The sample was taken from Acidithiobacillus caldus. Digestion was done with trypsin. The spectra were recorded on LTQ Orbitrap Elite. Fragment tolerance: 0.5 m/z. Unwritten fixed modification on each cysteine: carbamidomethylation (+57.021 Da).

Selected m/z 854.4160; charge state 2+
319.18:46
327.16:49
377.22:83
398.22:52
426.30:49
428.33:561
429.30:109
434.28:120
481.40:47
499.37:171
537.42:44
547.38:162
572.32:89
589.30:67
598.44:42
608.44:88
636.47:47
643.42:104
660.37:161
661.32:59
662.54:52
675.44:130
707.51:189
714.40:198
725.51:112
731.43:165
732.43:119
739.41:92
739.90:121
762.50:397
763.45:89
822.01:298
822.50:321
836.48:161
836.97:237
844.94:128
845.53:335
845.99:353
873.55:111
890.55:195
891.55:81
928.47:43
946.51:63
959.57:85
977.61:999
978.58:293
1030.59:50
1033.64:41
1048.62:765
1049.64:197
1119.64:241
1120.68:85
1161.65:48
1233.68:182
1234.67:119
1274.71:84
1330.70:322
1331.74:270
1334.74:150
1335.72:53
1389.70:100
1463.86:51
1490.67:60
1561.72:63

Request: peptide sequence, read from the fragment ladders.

The neutral mass is 1706.817 Da for the 2+ precursor at m/z 854.4160.

y ladder from the C-terminus, baseline water + proton = 19.018:
y? 319.18: +300.16 = a gap that fits H + Y, or N + W (order open)
y? 434.28: +115.10 = D
y? 547.38: +113.10 = L/I
y? 675.44: +128.06 = K/Q
y? 762.50: +87.06 = S
y? 890.55: +128.05 = K/Q
y? 977.61: +87.06 = S
y? 1048.62: +71.01 = A
y? 1119.64: +71.02 = A
y? 1233.68: +114.04 = N
y? 1334.74: +101.06 = T
y? 1463.86: +129.12 = E
MH+ exceeds the last y ion by 243.96, corresponding to a gap that fits D + E, or F + P, or L/I + M, or M(+15.99) + P (order open)

b ions: N-terminus first, starting mass one proton (1.007):
b? 589.30: +588.29 = an unresolved gap
b? 660.37: +71.07 = A
b? 731.43: +71.06 = A
b? 946.51: +215.08 = a gap that fits K/Q + S, or N + T (order open)
b? 1033.64: +87.13 = S
b? 1161.65: +128.01 = K/Q
b? 1274.71: +113.06 = L/I
b? 1389.70: +114.99 = D
b? 1490.67: +100.97 = T
b? 1561.72: +71.05 = A
Final b -> MH+ less water: 128.09 = K/Q

These singly charged ions give only part of the sequence: [gap 243.96]ETNAAS(K/Q)S(K/Q)LDTA(K/Q). Each L may be isoleucine.

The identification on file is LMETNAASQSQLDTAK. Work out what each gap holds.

243.96 Da is LM, whose residues add up to 244.125.
Calculated mass 1706.815 Da; observed 1706.817 Da.

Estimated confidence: high, 99%
Fragment annotation: y(3) at 319.18 | y(4) at 434.28 | y(5) at 547.38 | y(6) at 675.44 | y(7) at 762.50 | y(8) at 890.55 | y(9) at 977.61 | y(10) at 1048.62 | y(11) at 1119.64 | y(12) at 1233.68 | y(13) at 1334.74 | y(14) at 1463.86 | b(5) at 589.30 | b(6) at 660.37 | b(7) at 731.43 | b(9) at 946.51 | b(10) at 1033.64 | b(11) at 1161.65 | b(12) at 1274.71 | b(13) at 1389.70 | b(14) at 1490.67 | b(15) at 1561.72 | y(8)-NH3 at 873.55 | y(9)-H2O at 959.57 | y(10)-H2O at 1030.59 | y(12)-H2O 2+ at 608.44 | b(5)-NH3 at 572.32 | b(6)-NH3 at 643.42 | b(7)-NH3 at 714.40 | b(9)-H2O at 928.47 | precursor-H2O 2+ at 845.53 | b(6) isotope at 661.32 | y(7) isotope at 763.45 | y(8) isotope at 891.55 | y(9) isotope at 978.58 | y(10) isotope at 1049.64 | y(11) isotope at 1120.68 | y(12) isotope at 1234.67 | y(13) isotope at 1335.72